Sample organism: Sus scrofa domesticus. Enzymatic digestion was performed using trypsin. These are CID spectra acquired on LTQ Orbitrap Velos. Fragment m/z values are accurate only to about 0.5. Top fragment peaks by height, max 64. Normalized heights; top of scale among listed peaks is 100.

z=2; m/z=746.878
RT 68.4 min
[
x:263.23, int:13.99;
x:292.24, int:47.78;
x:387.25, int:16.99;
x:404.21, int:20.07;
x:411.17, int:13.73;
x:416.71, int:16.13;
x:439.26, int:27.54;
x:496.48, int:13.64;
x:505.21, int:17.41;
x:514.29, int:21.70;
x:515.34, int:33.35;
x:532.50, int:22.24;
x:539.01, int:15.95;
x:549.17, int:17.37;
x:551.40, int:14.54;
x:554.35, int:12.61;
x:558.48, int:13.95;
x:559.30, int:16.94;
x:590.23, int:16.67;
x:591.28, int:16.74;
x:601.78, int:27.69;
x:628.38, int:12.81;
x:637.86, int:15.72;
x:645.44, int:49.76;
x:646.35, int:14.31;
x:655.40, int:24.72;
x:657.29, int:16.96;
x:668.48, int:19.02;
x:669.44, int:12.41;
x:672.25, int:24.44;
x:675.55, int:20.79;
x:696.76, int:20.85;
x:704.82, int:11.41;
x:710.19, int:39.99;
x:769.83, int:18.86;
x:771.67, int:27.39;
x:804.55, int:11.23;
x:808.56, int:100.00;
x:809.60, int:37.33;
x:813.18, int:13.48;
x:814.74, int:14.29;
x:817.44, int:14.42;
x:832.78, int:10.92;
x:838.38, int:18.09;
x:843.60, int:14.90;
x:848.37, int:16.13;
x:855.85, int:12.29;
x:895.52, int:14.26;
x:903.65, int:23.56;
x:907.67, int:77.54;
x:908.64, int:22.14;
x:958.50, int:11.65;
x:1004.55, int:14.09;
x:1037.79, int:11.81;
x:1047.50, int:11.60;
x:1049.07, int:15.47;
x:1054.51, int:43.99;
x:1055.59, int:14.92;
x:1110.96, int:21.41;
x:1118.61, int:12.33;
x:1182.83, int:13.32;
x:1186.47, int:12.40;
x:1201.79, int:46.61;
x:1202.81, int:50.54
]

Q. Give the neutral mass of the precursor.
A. Applying (m/z − 1.00728) × 2 yields 1491.741 Da.

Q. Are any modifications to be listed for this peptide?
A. Negative.

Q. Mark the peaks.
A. 808.56 y_6 | 907.67 y_7 | 645.44 y_5 | 292.24 b_2 | 1201.79 y_9 | 1054.51 y_8 | 809.60 y_6 13C | 515.34 y_4-NH3 | 439.26 b_3 | 532.50 y_4 | 908.64 y_7 13C | 514.29 y_4-H2O | 404.21 y_3 | 668.48 b_5-NH3 | 387.25 y_3-NH3 | 848.37 b_6 | 1055.59 y_8 13C | 646.35 y_5 13C | 558.48 a_4 | 411.17 a_3

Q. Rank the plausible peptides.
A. YQFFVYLQQEK 99%